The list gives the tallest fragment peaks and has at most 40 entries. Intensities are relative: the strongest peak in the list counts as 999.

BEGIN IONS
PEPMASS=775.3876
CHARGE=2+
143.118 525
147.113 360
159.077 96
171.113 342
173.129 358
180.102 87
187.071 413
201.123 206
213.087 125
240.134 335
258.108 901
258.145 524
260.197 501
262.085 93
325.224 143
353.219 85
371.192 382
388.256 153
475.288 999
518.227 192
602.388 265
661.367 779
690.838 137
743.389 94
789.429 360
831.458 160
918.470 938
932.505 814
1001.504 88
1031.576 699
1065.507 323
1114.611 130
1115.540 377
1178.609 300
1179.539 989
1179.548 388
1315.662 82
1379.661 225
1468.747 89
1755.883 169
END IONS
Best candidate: GISLNM[Oxidation]EQWSQLK
Match probability: 99%
Not ruled out: none found
Modifications: oxidation on M6 | Share of listed intensity explained: 61% | Backbone bonds with an ion: 11 of 12 | Protein match: Activated RNA polymerase II transcriptional coactivator p15 (Sub1, P11031) | Species: Mus musculus | Order not shown by the fragments: G1-I2
Fragment assignments: 147.113 y1; 260.197 y2; 388.256 y3; 475.288 y4; 661.367 y5; 789.429 y6; 918.470 y7; 1065.507 y8; 1179.548 y9; 1379.661 y11; 171.113 b2; 258.145 b3; 1001.504 y8-CH4SO; 1315.662 y11-CH4SO; 240.134 b3-H2O; 353.219 b4-H2O; 143.118 a2; 743.389 prec-CH4SO 2+; 173.129 int. IS-CO; 201.123 int. IS; 258.108 int. EQ; 262.085 int. NM[Oxidation]

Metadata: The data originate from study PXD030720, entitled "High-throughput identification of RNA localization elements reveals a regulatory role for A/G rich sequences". organism=Mus musculus. Recorded for this sample: material: RNA pull-down eluate from differentiated neuronal cell lysate; extract: desthiobiotinylated RNA affinity purification. Enzyme used for proteolysis: trypsin. The instrument used was Q Exactive HF. Fragment m/z values are singly charged equivalents where a charge could be assigned, and as recorded otherwise.